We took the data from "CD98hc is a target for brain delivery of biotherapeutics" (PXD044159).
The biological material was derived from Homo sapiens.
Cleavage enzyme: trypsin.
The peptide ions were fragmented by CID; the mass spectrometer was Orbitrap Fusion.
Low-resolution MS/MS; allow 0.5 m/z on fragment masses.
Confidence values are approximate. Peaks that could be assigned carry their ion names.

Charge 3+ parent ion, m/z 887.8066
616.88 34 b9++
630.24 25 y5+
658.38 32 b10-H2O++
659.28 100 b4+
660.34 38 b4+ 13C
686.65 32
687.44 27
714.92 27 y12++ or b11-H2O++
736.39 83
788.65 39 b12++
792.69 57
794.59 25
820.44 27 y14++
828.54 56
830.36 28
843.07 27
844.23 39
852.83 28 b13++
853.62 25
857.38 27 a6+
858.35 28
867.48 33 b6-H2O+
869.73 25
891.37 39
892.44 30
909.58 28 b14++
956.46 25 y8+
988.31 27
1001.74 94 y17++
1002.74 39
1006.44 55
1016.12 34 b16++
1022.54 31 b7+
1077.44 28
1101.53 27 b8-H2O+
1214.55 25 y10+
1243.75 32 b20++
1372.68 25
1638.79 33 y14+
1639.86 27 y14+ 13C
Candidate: [TMT6plex]-SINDPEHPLTLEELNVVEQVR as its M+1 isotope [60%]; alternatively another sequence or form [40%]
Neutral mass: 2660.398 Da (M+1 peak)